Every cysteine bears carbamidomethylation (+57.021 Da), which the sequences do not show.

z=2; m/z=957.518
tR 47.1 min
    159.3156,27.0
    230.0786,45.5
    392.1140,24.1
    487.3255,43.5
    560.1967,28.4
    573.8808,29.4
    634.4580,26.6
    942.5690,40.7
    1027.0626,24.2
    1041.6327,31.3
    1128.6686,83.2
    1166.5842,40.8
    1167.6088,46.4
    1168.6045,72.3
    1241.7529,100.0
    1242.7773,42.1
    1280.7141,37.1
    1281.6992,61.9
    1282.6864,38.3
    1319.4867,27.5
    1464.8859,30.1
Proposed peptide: NDNTDILSVNDLINLIK
Reliability: high
Close rivals: nothing close
Elemental formula: C82H140N22O30
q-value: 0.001
Precursor neutral mass: 1913.021 Da
Residues whose order the peaks leave open: N1-D2, N3-D5, N10-I13, N14-K17
Peak assignments:
  230.0786 b2
  487.3255 y4
  560.1967 b5
  942.5690 y8
  1041.6327 y9
  1128.6686 y10
  1241.7529 y11

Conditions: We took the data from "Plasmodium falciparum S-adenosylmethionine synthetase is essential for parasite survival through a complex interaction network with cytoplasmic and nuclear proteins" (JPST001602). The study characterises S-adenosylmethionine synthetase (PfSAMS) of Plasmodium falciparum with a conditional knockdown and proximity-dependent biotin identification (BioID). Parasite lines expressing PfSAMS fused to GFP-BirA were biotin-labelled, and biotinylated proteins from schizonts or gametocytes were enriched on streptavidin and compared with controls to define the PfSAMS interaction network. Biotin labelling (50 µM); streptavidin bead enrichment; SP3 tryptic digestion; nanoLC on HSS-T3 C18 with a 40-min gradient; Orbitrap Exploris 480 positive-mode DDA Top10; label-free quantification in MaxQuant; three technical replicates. The sample: organism: Plasmodium falciparum; strain: NF54; extract: streptavidin pull-down of biotinylated proteins; method: nanoLC-MS/MS Orbitrap Exploris 480 DDA positive mode. Peptides were generated by digestion with trypsin. Dissociation method: HCD.